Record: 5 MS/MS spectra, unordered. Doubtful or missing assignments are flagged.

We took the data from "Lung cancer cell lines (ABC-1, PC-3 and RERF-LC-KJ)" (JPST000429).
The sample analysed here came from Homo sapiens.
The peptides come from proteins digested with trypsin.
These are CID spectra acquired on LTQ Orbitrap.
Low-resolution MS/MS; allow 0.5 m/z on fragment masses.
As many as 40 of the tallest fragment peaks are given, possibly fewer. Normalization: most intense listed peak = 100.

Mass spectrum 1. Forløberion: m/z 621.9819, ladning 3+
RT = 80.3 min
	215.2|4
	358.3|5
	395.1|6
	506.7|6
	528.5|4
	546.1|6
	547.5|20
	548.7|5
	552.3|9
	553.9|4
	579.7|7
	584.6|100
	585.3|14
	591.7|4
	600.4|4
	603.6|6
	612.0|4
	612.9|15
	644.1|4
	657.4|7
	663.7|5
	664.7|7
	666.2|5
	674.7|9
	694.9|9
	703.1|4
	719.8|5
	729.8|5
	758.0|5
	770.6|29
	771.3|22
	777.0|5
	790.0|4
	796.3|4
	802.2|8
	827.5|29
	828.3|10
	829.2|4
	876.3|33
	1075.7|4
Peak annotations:
| m/z | ion |
|---|---|
| 584.6 | y16³⁺ |
| 1075.7 | b10 |
| 585.3 | y6-H2O |
| 771.3 | y7-H2O |
| 876.3 | y8 or y16²⁺ |
Interpretation: LSDSQKMPTSWLAASNK
Confidence: likely, 70%

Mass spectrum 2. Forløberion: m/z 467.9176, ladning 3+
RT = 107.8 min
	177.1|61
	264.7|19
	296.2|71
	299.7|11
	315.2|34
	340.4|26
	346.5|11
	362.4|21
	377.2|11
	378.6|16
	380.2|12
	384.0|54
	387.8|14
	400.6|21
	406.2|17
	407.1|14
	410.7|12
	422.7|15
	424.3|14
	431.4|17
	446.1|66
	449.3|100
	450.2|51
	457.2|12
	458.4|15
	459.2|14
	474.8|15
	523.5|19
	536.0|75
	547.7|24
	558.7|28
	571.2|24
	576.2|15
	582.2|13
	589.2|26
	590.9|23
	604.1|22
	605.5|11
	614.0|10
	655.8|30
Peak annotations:
| m/z | ion |
|---|---|
| 536.0 | b9²⁺ |
| 296.2 | b5²⁺ or y5²⁺ |
| 406.2 | y7²⁺ or b7²⁺ |
| 571.2 | y10²⁺ or b10²⁺ |
Interpretation: LFSSRYGKMANK
Confidence: toss-up, 40%
Could also be: ALDKLDGTEINGR, long shot, 10%
The evidence is split between these peptides.

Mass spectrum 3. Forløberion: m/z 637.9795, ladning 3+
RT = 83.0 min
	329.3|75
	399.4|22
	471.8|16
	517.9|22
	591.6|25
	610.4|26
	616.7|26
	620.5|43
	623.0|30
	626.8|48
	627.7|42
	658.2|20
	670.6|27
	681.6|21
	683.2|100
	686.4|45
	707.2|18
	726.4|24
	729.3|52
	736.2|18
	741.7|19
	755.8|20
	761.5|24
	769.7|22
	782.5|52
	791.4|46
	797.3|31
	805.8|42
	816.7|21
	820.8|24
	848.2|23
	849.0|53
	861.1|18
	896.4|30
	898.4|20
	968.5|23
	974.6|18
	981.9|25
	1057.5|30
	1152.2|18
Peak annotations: no ion series assigned
Interpretation: no confident match

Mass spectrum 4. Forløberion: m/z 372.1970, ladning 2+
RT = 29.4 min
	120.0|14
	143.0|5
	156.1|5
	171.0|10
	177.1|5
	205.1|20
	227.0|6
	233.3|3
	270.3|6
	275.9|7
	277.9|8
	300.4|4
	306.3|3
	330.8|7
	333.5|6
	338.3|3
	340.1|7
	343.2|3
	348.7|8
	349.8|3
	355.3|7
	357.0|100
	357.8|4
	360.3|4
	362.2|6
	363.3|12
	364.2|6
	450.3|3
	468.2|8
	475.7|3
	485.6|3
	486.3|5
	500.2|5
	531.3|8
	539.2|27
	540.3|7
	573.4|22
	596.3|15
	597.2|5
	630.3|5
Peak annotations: no ion series assigned
Interpretation: unknown

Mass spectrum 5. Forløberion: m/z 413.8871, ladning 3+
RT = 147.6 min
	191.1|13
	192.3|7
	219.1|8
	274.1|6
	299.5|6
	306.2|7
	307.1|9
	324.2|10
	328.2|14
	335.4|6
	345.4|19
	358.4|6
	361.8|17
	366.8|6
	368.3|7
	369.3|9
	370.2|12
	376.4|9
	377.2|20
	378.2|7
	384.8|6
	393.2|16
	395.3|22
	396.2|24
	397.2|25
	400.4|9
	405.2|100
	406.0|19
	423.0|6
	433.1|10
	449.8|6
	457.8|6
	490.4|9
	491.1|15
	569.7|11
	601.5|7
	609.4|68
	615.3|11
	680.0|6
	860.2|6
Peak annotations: no ion series assigned
Interpretation: not identified